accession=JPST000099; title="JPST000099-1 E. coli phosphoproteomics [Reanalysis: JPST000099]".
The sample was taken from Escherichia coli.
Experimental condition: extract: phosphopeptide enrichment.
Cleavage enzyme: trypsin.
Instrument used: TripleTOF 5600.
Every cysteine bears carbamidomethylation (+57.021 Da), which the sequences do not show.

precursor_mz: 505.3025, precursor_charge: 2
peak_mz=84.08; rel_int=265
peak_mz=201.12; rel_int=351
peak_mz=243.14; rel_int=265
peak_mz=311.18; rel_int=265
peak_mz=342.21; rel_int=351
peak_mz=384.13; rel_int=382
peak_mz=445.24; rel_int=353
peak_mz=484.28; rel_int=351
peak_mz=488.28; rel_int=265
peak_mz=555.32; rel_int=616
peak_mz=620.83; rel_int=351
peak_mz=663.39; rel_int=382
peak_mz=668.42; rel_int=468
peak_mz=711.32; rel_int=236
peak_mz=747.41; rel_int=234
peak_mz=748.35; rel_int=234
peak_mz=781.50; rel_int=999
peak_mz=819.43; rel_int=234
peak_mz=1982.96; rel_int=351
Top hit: IDILIGTHK
P(correct): 0.90
Modified residues: none; Elemental formula: C46H80N12O13; Mass error: -6.3 ppm; Share of listed intensity explained: 40%; Backbone bonds with an ion: 3 of 8; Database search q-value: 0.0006; Species: Escherichia coli; Precursor neutral mass: 1008.590 Da; Residues whose order the peaks leave open: I1-D2, I5-K9
Assignments:
- a2, 201.12
- b3, 342.21
- y5, 555.32
- y6, 668.42
- y7, 781.50